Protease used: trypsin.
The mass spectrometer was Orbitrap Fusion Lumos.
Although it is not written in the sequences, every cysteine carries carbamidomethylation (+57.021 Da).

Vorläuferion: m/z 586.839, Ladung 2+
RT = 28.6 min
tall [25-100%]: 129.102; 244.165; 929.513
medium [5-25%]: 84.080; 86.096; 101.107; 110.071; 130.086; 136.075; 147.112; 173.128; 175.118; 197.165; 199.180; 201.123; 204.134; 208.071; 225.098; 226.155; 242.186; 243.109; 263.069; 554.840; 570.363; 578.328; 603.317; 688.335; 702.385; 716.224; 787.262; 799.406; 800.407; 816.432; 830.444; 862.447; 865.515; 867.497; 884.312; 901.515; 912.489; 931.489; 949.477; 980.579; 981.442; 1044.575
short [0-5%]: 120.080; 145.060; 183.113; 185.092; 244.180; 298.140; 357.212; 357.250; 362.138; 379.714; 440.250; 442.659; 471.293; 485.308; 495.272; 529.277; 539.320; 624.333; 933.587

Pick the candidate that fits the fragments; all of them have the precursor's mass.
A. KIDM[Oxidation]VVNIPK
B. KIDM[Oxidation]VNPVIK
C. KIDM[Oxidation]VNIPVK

Choice A (KIDM[Oxidation]VVNIPK). Matched b and y ions: 13 for A, 7 for B and 8 for C.

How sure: very high
Assignments: 244.165 is y2; 129.102 is y1-H2O; 929.513 is b8; 554.840 is precursor-CH4SO^2; 816.432 is b7; 86.096 is imm L/I; 147.112 is y1; 226.155 is y2-H2O; 84.080 is imm K-NH3; 931.489 is y8; 865.515 is b8-CH4SO; 867.497 is y8-CH4SO; 901.515 is a8; 702.385 is b6; 603.317 is b5; 578.328 is precursor-NH3^2; 130.086 is y1-NH3; 912.489 is b8-NH3; 1044.575 is y9; 101.107 is a1; 263.069 is int(DM[Oxidation]); 980.579 is y9-CH4SO; 570.363 is y5; 242.186 is b2; 800.407 is b7-NH3 iso1; 799.406 is b7-NH3; 357.212 is b3; 539.320 is b5-CH4SO; 357.250 is y3; 440.250 is b4-CH4SO; 362.138 is int(DM[Oxidation]V); 471.293 is y4